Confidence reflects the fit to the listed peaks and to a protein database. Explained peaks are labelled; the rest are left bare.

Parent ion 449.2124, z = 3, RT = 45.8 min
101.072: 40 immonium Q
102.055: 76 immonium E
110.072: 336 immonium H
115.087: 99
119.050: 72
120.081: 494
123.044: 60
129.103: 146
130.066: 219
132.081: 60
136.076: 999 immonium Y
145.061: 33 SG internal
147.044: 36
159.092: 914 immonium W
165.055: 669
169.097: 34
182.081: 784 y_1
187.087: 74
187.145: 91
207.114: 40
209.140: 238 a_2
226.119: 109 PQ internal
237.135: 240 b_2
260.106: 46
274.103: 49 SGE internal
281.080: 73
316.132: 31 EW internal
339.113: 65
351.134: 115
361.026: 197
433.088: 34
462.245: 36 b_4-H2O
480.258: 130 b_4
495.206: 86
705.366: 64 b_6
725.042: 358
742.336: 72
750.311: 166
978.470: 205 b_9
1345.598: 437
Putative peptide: HVKDPQSGEWY
Confidence: near certain
Other possibilities: n/a
Modified residues: none; Chemical formula: C61H84N16O19; Matched intensity: 53%; Bond coverage: 5 of 10; Species: Homo sapiens; Observed mass: 1344.615 Da; Order not fixed by the main ion series: H1-V2, K3-D4, P5-Q6, S7-E9

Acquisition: Sampled organism(s): Homo sapiens. Experimental condition: extract: MHC class I immunoprecipitated peptides. A protease was not used on the sample before the peptides were measured. Spectra from orbitrap.